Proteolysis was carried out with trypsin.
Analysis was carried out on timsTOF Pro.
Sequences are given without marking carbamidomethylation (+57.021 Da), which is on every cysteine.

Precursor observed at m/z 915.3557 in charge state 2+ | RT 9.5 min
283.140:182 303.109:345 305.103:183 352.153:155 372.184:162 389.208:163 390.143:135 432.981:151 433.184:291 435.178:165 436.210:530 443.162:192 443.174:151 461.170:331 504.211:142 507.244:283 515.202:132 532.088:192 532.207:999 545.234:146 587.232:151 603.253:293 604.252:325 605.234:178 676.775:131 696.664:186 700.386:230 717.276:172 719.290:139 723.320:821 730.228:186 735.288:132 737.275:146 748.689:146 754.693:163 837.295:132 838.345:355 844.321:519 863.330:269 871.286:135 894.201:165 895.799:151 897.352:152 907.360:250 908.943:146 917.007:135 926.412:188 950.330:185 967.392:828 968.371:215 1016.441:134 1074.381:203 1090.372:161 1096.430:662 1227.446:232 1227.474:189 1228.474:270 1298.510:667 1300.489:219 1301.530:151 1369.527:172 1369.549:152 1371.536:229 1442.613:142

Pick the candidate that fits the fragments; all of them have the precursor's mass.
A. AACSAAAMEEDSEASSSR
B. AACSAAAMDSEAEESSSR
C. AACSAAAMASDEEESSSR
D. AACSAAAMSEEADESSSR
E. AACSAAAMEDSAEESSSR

Result: A, AACSAAAMEEDSEASSSR. Matched b and y fragment ions: 14 for A, 9 for B, 9 for C, 9 for D and 11 for E.

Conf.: almost certain
Peaks accounted for: b3 (303.109); b4 (390.143); a5 (433.184); y4 (436.210); b5-H2O (443.174); b5 (461.170); y5 (507.244); b6 (532.207); b7 (603.253); y11-H2O++ (605.234); y13-NH3++ (676.775); y7 (723.320); y8 (838.345); y16++ (844.321); b9 (863.330); y9 (967.392); y10 (1096.430); y11 (1227.474); y11 iso1 (1228.474); y12 (1298.510); y13 (1369.549)